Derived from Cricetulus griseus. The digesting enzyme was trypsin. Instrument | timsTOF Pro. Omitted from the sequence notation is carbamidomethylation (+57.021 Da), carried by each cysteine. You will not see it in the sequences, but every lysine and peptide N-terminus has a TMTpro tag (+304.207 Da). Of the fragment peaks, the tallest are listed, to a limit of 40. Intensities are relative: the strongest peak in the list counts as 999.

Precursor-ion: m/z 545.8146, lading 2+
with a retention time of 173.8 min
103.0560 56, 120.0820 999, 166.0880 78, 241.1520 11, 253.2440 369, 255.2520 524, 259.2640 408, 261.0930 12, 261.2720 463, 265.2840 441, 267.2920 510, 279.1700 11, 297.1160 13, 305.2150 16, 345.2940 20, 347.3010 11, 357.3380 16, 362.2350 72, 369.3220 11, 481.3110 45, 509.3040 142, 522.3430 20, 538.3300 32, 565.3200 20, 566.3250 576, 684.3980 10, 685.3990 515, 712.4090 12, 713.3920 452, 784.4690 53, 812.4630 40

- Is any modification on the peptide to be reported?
  None.

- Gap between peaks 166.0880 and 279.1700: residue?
  The residue mass of leucine or isoleucine (L/I) is 113.0841, which matches the gap of 113.0820.

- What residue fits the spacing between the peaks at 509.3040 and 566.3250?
  Gap of 57.0210 observed, consistent with residue mass 57.0215 for glycine (G).

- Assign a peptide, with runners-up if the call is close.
  GFGFVLF (prob. 0.99)

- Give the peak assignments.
  y1: 166.0880
y2: 279.1700
b1: 362.2350
b2: 509.3040
b3: 566.3250
b4: 713.3920
b5: 812.4630
a2: 481.3110
a3: 538.3300
a4: 685.3990
a5: 784.4690
immonium F: 120.0820
tag ion: 305.2150

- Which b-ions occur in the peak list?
  b1, b2, b3, b4 and b5.